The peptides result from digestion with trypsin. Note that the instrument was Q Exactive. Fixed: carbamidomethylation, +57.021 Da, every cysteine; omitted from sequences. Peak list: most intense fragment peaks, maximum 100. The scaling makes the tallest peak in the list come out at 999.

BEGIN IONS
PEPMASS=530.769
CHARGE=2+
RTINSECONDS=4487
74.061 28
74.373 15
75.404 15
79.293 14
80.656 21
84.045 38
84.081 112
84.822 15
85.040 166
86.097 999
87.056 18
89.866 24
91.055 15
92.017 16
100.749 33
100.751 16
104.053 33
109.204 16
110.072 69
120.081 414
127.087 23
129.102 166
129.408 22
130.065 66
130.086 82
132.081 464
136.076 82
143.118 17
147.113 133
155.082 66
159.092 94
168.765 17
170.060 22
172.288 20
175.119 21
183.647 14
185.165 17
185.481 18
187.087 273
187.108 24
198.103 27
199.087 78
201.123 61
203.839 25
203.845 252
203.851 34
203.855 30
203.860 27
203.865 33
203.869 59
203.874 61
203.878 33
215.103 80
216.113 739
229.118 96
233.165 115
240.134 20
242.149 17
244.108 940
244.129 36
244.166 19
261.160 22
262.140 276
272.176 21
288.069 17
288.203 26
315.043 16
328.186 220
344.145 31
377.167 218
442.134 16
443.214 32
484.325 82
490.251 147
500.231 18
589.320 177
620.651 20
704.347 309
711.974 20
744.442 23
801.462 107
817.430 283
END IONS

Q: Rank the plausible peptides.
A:
* GWIDVIDDK (confidence 0.99)

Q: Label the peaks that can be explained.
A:
  84.081 K-NH3 immonium
  86.097 L/I immonium
  129.102 y1-H2O
  130.086 y1-NH3
  147.113 y1
  159.092 W immonium
  187.108 internal DV-CO
  201.123 internal ID-CO
  215.103 internal DV
  216.113 a2
  229.118 internal ID
  244.108 b2
  244.129 y2-H2O
  262.140 y2
  328.186 internal IDV
  344.145 internal IDD
  377.167 y3
  443.214 internal DVID
  490.251 y4
  589.320 y5
  704.347 y6
  817.430 y7